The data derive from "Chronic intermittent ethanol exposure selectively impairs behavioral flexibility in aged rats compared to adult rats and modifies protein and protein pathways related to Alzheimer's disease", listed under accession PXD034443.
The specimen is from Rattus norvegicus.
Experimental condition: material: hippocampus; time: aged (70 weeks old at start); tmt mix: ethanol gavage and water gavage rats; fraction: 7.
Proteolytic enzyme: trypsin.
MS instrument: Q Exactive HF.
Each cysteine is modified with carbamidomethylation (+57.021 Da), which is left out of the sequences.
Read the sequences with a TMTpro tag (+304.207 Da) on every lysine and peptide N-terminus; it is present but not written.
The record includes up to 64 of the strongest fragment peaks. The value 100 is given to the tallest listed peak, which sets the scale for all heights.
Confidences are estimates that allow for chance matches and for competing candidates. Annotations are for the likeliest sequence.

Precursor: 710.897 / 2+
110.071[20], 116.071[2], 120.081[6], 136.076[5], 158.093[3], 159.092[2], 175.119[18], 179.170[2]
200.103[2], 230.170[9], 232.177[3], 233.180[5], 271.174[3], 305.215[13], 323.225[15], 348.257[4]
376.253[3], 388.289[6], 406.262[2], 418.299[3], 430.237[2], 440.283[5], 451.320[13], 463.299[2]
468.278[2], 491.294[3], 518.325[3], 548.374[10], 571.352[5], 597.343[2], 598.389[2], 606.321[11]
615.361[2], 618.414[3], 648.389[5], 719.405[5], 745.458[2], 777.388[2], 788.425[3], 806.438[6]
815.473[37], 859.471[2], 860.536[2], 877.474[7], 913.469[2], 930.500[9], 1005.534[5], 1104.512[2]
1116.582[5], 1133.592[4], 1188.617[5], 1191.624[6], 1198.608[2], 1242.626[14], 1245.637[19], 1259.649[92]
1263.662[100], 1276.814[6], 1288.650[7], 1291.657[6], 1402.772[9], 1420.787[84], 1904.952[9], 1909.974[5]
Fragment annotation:
m/z 158.093: y1-NH3
m/z 159.092: imm. W
m/z 175.119: y1
m/z 271.174: y2-NH3
m/z 305.215: cleaved tag
m/z 463.299: a1
m/z 491.294: b1
m/z 606.321: b2
m/z 615.361: y5
m/z 719.405: b3
m/z 788.425: b4-H2O
m/z 806.438: b4
m/z 815.473: y7
m/z 859.471: b5-H2O
m/z 877.474: b5
m/z 913.469: y8-NH3
m/z 930.500: y8
m/z 1005.534: b6
m/z 1133.592: b7
m/z 1420.787: precursor
Candidates, best first:
#1 WDLSAQQIR: 99%
Mods: only the fixed ones | Theoretical neutral mass: 1419.7795 Da | Bonds covered: 8 of 8 | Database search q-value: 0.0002 | Measured neutral mass: 1419.779 Da